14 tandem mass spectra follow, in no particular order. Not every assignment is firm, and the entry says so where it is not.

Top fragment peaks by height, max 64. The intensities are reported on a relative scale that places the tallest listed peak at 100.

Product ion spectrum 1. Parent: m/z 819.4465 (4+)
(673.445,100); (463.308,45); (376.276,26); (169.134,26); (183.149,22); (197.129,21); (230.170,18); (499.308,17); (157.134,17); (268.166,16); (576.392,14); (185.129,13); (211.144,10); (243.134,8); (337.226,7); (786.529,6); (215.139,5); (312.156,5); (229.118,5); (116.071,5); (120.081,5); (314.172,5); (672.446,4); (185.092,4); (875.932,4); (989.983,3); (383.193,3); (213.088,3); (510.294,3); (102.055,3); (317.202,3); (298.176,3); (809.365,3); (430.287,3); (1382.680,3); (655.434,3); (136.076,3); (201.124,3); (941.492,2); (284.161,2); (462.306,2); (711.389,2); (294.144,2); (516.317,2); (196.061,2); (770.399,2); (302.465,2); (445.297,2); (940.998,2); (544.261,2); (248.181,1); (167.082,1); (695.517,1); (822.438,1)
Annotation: -
Candidate: no confident match

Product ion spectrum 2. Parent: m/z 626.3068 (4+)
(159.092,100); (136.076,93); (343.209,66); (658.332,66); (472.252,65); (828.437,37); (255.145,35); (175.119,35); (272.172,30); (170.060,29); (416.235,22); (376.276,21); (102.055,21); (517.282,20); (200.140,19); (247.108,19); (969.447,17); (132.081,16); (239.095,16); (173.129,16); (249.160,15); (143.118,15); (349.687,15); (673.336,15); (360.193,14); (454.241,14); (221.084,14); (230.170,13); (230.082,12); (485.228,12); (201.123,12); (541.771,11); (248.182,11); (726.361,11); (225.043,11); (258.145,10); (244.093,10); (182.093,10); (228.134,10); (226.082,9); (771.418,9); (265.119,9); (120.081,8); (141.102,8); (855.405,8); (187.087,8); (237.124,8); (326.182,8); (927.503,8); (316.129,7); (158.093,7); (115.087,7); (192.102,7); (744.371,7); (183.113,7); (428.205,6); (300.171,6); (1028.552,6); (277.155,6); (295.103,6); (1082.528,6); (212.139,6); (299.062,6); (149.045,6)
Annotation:
175.119  y1 +R
272.172  y2 +P
343.209  y3 +A
472.252  y4 +E
658.332  y5 +W
771.418  y6 +L
828.437  y7 +G
927.503  y8 +V
1028.552  y9 +T
416.235  b2 +(+229.16)-AD
517.282  b3 +T
158.093  y1-17
255.145  y2-17
326.182  y3-17
454.241  y4-18
673.336  b5-98
744.371  b6-98
173.129  int TV-28
183.113  int TV-18
200.140  int NI-28
201.123  int TV
226.082  int EN-18
228.134  int NI
237.124  int YT-28
244.093  int EN
247.108  int YT-18
249.160  int LY-28
258.145  int TVG
265.119  int YT
277.155  int LY
300.171  int LW
316.129  int WE
102.055  Imm-E
136.076  Imm-Y
159.092  Imm-W
230.170  cleaved tag
Candidate: (+229.16)-ADTS(+79.97)SAENILYTVGLWEAPR, uncertain; or (+229.16)-ADTSS(+79.97)AENILYTVGLWEAPR, outside chance
The doubt is over which residue is modified.

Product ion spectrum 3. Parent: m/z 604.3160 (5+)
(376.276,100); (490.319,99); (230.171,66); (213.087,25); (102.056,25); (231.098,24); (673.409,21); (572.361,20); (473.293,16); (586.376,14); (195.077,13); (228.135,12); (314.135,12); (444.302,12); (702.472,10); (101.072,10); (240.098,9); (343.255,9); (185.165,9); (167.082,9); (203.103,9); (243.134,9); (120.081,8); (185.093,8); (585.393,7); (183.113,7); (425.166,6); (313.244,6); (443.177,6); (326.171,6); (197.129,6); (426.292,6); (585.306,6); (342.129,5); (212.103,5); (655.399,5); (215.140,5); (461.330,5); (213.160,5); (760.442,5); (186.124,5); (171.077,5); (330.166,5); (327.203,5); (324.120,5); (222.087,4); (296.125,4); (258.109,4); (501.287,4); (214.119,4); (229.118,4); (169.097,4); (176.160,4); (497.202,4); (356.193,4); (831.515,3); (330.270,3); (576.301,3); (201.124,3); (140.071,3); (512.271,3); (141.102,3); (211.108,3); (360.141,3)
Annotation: -
Candidate: no confident match

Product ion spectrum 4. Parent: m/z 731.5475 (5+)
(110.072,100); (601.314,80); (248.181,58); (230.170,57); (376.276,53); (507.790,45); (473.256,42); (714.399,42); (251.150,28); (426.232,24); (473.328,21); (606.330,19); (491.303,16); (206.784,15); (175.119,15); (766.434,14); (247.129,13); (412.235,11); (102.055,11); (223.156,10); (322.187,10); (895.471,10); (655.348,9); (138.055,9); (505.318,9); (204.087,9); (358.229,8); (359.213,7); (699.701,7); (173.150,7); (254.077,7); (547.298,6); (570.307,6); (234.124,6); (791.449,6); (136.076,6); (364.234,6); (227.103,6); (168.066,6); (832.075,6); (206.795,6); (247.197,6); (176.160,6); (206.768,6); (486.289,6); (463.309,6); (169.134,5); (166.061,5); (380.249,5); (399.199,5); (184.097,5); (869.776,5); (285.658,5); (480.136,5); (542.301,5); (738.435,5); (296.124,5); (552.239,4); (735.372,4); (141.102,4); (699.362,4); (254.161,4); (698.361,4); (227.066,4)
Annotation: -
Candidate: no peptide assigned

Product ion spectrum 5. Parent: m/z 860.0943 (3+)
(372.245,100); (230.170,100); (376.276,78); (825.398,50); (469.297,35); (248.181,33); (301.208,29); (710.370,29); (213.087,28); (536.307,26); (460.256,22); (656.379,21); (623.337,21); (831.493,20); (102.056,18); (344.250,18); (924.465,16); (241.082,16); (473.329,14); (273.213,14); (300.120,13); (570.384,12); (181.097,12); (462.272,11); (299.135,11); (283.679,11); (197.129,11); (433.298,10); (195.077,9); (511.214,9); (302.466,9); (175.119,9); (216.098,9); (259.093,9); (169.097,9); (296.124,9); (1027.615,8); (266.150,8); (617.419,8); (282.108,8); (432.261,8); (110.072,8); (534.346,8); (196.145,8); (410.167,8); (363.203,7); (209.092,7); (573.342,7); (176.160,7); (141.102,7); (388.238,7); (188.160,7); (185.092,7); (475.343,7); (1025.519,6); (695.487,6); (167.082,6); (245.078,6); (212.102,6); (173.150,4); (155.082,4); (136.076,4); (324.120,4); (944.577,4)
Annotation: -
Candidate: no confident match

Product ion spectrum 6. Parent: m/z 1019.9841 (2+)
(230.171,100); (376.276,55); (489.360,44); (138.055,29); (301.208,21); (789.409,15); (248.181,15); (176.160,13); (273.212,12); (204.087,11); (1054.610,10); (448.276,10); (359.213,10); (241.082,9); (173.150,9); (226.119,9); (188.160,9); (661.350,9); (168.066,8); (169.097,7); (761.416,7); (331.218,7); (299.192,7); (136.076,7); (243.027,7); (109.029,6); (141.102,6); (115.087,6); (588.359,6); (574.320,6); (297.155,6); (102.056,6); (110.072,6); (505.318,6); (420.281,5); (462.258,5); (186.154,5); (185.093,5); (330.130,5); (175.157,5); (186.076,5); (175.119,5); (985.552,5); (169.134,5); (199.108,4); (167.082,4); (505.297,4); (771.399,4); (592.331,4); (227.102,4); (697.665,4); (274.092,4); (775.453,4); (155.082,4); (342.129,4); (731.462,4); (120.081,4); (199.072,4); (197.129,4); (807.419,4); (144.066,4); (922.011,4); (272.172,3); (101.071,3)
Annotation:
376.276  y1 +K(+229.16)
489.360  y2 +I
775.453  y5 +NGD
301.208  b1 +(+229.16)-A
448.276  b2 +F
505.297  b3 +G
592.331  b4 +S
1054.610  y8-98
574.320  b4-18
661.350  b5-98
789.409  b6-98
273.212  a1
420.281  a2
101.071  Imm-Q
120.081  Imm-F
230.171  cleaved tag
Candidate: (+229.16)-AFGSS(+79.97)QPS(+79.97)LNGDIK(+229.16), probable; or (+229.16)-AFGS(+79.97)SQPS(+79.97)LNGDIK(+229.16), outside chance
The doubt is over which residue is modified.
PTMs: a TMT 6/10/11-plex tag on the N-terminus, phosphorylation on S5, phosphorylation on S8 and a TMT 6/10/11-plex tag on K14 | Error: -2.1 ppm

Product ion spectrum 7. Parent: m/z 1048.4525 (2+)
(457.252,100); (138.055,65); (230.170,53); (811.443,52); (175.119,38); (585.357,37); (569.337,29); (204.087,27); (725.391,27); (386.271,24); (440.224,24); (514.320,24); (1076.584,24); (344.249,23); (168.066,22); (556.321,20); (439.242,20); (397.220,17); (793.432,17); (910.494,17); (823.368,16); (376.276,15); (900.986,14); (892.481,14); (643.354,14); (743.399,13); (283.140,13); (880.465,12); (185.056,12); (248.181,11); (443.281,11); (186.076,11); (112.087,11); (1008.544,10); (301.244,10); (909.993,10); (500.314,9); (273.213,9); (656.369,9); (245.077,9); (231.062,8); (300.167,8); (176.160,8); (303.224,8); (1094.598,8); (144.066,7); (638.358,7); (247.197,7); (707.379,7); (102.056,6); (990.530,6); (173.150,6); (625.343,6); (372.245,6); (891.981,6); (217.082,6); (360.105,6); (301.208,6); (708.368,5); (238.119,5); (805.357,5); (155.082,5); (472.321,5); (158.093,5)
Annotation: -
Candidate: none found

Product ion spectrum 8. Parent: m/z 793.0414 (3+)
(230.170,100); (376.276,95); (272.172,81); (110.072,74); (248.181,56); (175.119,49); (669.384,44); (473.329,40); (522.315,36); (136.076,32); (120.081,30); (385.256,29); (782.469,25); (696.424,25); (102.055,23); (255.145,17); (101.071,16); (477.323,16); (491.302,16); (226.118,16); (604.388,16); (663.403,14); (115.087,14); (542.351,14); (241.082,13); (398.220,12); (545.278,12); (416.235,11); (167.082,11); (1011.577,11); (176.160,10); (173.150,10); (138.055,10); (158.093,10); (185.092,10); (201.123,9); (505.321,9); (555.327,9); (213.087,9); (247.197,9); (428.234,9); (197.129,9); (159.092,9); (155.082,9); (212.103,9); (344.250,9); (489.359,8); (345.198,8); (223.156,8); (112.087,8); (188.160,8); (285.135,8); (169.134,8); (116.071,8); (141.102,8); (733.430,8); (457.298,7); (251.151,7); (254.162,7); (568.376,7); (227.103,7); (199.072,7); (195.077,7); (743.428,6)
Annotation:
175.119  y1 +R
272.172  y2 +P
385.256  y3 +I
522.315  y4 +H
669.384  y5 +F
782.469  y6 +L
1011.577  y8 +TQ
158.093  y1-17
254.162  y2-18
255.145  y2-17
568.376  b3-98
398.220  int LFH
101.071  Imm-Q
102.055  Imm-E
110.072  Imm-H
112.087  Imm-R-17
120.081  Imm-F
230.170  cleaved tag
Candidate: (+229.16)-RLS(+79.97)S(+79.97)TSSEETQLFHIPR, outside chance; or (+229.16)-RLS(+79.97)STSS(+79.97)EETQLFHIPR, outside chance; or (+229.16)-RLS(+79.97)STS(+79.97)SEETQLFHIPR, outside chance; or (+229.16)-RLSS(+79.97)TSS(+79.97)EETQLFHIPR, outside chance
The doubt is over which residue is modified.

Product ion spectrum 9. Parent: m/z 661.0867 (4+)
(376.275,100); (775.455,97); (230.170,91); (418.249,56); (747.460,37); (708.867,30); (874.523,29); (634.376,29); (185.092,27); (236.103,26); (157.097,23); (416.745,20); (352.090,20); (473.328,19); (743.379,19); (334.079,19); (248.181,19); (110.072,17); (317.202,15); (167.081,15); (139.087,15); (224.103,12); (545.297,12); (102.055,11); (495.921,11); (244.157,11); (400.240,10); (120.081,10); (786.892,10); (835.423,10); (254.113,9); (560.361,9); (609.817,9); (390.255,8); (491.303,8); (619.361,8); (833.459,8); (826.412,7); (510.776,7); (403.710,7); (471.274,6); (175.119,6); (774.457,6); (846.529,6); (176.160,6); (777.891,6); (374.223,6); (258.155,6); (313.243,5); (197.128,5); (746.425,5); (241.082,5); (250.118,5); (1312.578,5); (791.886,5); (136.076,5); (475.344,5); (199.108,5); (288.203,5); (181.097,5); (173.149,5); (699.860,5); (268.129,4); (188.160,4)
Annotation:
376.275  y1 +K(+229.16)
491.303  y2 +D
619.361  y3 +Q
416.745  y5^2 +GR
545.297  y7^2 +QE
609.817  y8^2 +E
708.867  y10^2 +PT
317.202  b1 +(+229.16)-S
418.249  b2 +T
775.455  b5 +PFI
874.523  b6 +V
699.860  y10-18^2
743.379  y11-98^2
786.892  y12-98^2
835.423  y13-98^2
400.240  b2-18
390.255  a2
747.460  a5
846.529  a6
157.097  int PS-28
167.081  int PS-18
181.097  int TP-18
185.092  int PS
197.128  int VP
199.108  int TP
334.079  int PSS(+79.97)-18
352.090  int PSS(+79.97)
102.055  Imm-E
120.081  Imm-F
230.170  cleaved tag
Candidate: (+229.16)-STPFIVPSS(+79.97)PTEQEGRQDK(+229.16), probable; or (+229.16)-STPFIVPSSPT(+79.97)EQEGRQDK(+229.16), outside chance
The doubt is over which residue is modified.
PTMs: a TMT 6/10/11-plex tag on the N-terminus, phosphorylation on S9 and a TMT 6/10/11-plex tag on K19 | Error: -1.0 ppm

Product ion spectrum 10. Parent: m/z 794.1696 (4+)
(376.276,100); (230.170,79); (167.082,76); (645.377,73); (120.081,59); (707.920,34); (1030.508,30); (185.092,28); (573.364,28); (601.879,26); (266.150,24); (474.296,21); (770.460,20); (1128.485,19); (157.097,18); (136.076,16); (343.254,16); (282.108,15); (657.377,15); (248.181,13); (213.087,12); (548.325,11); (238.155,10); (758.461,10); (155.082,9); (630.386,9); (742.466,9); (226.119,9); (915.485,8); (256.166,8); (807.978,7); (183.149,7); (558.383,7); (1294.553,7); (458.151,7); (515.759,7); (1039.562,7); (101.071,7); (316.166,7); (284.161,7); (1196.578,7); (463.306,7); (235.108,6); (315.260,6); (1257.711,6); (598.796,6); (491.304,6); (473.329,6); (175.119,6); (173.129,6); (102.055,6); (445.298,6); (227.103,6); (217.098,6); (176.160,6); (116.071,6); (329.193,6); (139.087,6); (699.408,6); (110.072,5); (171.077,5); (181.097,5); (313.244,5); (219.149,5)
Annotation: -
Candidate: unassigned

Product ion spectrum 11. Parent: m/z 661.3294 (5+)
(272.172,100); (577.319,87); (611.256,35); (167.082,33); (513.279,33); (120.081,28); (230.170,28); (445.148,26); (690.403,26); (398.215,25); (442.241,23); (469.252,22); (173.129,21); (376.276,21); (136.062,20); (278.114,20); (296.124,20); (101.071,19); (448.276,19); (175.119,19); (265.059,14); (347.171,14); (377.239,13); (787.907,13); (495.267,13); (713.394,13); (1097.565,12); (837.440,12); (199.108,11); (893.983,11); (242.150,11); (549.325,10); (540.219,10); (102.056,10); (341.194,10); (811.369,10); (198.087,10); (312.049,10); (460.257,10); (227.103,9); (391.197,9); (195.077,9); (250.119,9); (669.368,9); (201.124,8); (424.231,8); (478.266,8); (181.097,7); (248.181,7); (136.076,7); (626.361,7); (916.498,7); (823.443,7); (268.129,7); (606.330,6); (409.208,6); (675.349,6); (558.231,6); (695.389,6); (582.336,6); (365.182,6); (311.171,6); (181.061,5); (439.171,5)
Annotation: -
Candidate: no reliable match

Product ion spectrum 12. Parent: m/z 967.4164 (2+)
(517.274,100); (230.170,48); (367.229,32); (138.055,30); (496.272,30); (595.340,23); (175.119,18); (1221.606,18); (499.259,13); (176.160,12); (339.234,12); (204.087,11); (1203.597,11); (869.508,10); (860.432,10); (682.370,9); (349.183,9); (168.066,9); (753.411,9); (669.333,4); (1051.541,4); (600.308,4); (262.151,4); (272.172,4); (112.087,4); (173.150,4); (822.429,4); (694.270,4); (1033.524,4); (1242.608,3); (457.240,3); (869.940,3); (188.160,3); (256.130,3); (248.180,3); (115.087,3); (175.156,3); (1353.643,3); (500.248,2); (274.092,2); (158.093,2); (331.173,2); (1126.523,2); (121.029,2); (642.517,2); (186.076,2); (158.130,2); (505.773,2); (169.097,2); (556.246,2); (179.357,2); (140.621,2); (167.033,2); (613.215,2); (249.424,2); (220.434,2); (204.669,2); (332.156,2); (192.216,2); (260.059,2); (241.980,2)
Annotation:
175.119  y1 +R
262.151  y2 +S
349.183  y3 +S
517.274  y5 +PA
367.229  b1 +(+229.16)-H
496.272  b2 +E
595.340  b3 +V
682.370  b4 +S
753.411  b5 +A
158.093  y1-17
331.173  y3-18
332.156  y3-17
499.259  y5-18
500.248  y5-17
600.308  y6-98
822.429  b6-98
1051.541  b8-98
339.234  a1
169.097  int PA
256.130  int PAS
112.087  Imm-R-17
230.170  cleaved tag
Candidate: (+229.16)-HEVSAS(+79.97)TQST(+79.97)PASSR, uncertain; or (+229.16)-HEVSAST(+79.97)QST(+79.97)PASSR, outside chance; or (+229.16)-HEVSASTQS(+79.97)T(+79.97)PASSR, outside chance
The doubt is over which residue is modified.

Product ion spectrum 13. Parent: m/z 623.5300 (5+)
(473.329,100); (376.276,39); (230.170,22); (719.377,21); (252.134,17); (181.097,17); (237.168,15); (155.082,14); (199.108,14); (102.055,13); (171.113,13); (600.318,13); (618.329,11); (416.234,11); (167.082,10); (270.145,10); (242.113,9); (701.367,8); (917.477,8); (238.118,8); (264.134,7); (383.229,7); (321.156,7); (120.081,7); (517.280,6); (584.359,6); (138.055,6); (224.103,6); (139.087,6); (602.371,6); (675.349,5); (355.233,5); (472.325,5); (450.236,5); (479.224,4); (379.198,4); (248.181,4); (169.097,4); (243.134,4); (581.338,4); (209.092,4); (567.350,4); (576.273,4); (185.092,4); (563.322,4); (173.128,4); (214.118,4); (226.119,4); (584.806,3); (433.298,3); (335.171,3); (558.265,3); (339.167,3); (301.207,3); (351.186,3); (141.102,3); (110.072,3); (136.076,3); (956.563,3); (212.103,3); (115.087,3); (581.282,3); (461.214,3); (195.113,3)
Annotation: -
Candidate: no reliable match

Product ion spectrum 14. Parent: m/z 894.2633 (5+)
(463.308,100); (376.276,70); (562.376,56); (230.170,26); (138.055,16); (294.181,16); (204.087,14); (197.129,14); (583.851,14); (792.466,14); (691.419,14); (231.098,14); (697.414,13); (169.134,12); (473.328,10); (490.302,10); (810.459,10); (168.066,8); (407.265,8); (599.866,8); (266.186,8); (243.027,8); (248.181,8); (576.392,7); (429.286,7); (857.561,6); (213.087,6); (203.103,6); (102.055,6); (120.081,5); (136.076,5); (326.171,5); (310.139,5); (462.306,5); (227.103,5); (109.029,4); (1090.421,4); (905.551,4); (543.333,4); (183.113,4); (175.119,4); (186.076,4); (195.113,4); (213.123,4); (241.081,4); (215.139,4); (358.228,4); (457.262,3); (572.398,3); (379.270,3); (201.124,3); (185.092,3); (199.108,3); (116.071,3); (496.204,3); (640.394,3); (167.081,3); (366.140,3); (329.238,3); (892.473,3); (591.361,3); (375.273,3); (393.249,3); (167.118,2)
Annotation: -
Candidate: unidentified

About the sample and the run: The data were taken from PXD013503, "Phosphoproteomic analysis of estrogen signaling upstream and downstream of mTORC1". The sample was obtained from Homo sapiens. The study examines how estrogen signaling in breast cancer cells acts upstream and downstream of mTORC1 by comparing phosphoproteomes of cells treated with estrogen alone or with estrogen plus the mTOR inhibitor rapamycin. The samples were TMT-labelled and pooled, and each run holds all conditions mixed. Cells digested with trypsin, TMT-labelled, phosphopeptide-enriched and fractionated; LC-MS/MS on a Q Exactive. MS/MS acquired on Q Exactive.